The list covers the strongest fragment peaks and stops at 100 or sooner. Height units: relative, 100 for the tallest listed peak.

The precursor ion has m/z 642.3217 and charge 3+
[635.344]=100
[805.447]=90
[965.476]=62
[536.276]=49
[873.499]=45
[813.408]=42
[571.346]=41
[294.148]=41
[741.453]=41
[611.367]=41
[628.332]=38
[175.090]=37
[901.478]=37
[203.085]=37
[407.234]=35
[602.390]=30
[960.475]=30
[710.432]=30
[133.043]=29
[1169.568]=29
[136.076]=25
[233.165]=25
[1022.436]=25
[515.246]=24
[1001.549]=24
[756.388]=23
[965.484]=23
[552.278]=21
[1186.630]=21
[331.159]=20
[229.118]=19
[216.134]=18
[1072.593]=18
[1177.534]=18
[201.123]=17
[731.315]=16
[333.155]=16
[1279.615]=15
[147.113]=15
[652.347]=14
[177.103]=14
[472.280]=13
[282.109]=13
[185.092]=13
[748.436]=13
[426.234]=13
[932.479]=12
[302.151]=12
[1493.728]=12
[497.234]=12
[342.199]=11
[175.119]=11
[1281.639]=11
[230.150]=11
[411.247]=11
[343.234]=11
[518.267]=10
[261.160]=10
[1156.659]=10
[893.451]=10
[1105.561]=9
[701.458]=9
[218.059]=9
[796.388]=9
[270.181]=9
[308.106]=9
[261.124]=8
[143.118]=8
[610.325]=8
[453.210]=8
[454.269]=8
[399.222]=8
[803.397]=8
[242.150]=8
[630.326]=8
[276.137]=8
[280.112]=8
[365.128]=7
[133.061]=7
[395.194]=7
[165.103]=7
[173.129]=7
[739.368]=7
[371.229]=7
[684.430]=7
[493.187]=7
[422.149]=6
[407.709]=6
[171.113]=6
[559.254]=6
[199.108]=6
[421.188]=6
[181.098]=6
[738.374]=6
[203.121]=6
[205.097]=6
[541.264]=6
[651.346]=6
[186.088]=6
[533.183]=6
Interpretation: SKDPSIQGFC(+57.02)GIVEIM(+15.99)K
Match probability: 99%
PTMs: carbamidomethylation on C10 and oxidation on M16; Formula: C83H137N21O27S2; Calculated monoisotopic mass: 1923.9434 Da; Error: -0.1 ppm; Backbone bonds with an ion: 14 of 16; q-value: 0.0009; Protein match: Vitellogenin (NEMVEDRAFT_v1g205229, A7S177); Position in protein: 1025-1041; Protein's organism: Nematostella vectensis; Neutral mass: 1923.943 Da; Order not fixed by the main ion series: S1-K2, P4-S5
Peak identities: imm C(cam) at 133.043, y1 at 147.113, b2-NH3 at 199.108, b2 at 216.134, y2-CH4SO at 230.150, internal GIV at 270.181, y2-H2O at 276.137, y2 at 294.148, b3 at 331.159, internal QGF at 333.155, y3-CH4SO at 343.234, internal GFC(+57.02) at 365.128, internal GIVE at 399.222, y3 at 407.234, internal GFC(+57.02)G at 422.149, internal PSIQ at 426.234, y4-CH4SO at 472.280, internal QGFC(+57.02) at 493.187, b5-H2O at 497.234, b5 at 515.246, y4-H2O at 518.267, y4 at 536.276, y5-CH4SO at 571.346, b6-H2O at 610.325, b6 at 628.332, internal PSIQGF at 630.326, y5 at 635.344, y6-CH4SO at 684.430, b7-H2O at 738.374, b7-NH3 at 739.368, y7-CH4SO at 741.453, y6 at 748.436, b7 at 756.388, b8-NH3 at 796.388, y7 at 805.447, b8 at 813.408, y8-CH4SO at 901.478, a9 at 932.479, b9 at 960.475, y8 at 965.476, y10 at 1169.568, b11 at 1177.534, y11-H2O at 1279.615

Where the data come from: Sample species: Nematostella vectensis. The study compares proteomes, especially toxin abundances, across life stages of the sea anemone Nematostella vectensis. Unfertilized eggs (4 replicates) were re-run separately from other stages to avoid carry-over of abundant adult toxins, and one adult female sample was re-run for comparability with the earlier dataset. Digestion was done with trypsin. MS used: Q Exactive. Fragment m/z values are singly charged equivalents where a charge could be assigned, and as recorded otherwise.